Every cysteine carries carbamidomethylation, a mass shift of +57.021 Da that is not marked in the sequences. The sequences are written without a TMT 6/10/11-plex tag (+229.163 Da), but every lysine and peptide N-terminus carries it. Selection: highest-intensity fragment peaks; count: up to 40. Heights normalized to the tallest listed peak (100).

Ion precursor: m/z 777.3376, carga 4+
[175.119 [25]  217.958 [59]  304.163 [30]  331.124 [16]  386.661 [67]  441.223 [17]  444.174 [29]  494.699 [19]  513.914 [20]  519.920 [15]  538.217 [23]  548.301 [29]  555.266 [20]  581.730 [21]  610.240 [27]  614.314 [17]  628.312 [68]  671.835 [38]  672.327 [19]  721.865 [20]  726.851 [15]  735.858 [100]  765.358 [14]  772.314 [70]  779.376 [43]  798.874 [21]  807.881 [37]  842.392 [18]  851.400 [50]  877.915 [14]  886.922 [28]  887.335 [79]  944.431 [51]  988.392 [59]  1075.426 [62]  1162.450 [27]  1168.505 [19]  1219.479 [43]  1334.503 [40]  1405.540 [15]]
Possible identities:
* KSSCSSCSQSGSADGSSTN[Deamidated]GCNHER, 99%
Elemental formula: C111[13C]8H194N38[15N]2O51S3; Calculated monoisotopic mass: 3105.3188 Da; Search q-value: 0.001; Measured neutral mass: 3105.321 Da; Order not fixed by the main ion series: K1-S6, G20-C21
Fragment matches: 175.119: y1; 304.163: y2; 441.223: y3; 555.266: y4; 772.314: y6; 386.661: y6^2+; 887.335: y7; 444.174: y7^2+; 988.392: y8; 494.699: y8^2+; 1075.426: y9; 538.217: y9^2+; 1162.450: y10; 581.730: y10^2+; 1219.479: y11; 610.240: y11^2+; 1334.503: y12; 1405.540: y13; 548.301: b6^2+; 628.312: b7^2+; 671.835: b8^2+; 735.858: b9^2+; 779.376: b10^2+; 807.881: b11^2+; 851.400: b12^2+; 886.922: b13^2+; 944.431: b14^2+; 726.851: b9-H2O^2+; 798.874: b11-H2O^2+; 842.392: b12-H2O^2+; 877.915: b13-H2O^2+; 331.124: internal-GSAD

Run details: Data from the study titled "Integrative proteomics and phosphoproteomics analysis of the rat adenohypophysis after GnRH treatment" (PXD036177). Material from Rattus norvegicus was analysed. The sample: material: adenohypophysis; multiplexed conditions: negative control and GnRH (gonadorelin) treated. Peptides were generated by digestion with trypsin. The instrument was Q Exactive HF, and the fragmentation method was HCD.